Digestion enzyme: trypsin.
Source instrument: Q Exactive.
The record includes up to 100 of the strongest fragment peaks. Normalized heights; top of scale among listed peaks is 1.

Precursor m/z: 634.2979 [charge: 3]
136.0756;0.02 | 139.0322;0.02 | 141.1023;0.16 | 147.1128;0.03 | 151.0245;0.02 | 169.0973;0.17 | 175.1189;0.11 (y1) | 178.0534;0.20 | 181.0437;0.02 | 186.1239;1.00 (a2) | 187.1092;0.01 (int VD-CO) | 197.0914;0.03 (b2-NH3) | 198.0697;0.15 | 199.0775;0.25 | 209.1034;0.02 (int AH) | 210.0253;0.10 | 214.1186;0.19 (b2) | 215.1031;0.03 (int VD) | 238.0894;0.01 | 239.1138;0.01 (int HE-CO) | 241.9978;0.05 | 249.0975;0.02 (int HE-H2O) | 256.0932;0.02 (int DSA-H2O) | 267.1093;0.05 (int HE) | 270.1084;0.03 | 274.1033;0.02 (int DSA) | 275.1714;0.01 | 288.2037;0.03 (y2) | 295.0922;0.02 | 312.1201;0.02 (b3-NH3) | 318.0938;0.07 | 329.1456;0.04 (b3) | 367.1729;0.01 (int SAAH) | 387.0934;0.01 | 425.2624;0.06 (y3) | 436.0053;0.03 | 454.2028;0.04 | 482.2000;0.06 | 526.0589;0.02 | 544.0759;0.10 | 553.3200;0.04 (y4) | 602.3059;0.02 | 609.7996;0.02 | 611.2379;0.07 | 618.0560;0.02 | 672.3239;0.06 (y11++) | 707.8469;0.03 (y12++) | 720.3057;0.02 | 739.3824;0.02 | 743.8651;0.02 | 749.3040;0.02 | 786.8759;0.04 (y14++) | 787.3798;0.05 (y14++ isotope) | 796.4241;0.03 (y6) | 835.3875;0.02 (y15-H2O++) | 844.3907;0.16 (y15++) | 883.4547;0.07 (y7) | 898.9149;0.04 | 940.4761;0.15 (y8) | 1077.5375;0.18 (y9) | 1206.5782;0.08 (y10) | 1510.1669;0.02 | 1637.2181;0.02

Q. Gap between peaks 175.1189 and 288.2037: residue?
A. For a gap of 113.0848, the match is leucine or isoleucine (L/I), with residue mass 113.0841.

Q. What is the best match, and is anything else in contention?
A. NVDSAAHEHGSGWQHLR - 99%